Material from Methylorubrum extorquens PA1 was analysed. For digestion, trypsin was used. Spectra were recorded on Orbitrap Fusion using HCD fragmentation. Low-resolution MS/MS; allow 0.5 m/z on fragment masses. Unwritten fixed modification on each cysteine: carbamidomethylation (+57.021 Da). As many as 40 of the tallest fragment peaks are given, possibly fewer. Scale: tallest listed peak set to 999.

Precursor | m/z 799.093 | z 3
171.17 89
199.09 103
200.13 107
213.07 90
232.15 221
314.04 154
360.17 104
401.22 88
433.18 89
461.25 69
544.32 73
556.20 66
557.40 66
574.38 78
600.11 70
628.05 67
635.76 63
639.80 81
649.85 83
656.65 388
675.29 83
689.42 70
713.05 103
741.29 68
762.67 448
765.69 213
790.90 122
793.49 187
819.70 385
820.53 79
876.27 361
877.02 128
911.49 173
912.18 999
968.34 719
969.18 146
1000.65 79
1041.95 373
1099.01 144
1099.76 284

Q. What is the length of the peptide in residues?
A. 22 residues.

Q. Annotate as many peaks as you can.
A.
171.17 a2
199.09 b2
232.15 y2
314.04 b3
401.22 y7^2+
433.18 a4
461.25 b4
556.20 b5-18
574.38 b5
628.05 y11^2+
656.65 y12^2+
762.67 y14^2+
765.69 y21^3+
793.49 parent-18^3+
819.70 y15^2+
876.27 y16^2+
911.49 y17^2+
968.34 y18^2+
1041.95 y19^2+
1099.01 y20^2+

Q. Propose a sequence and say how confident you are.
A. TPDFLALNPDGRVPTLVLEDGR
Conf.: 0.99

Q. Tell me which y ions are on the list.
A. y2, y7, y11, y12, y14, y15, y16, y17, y18, y19, y20 and y21.

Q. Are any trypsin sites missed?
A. 1 altogether: after R12.

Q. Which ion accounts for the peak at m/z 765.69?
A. m/z 765.69 corresponds to y21^3+, i.e. the last 21 residues (PDFLALNPDGRVPTLVLEDGR), charge 3+.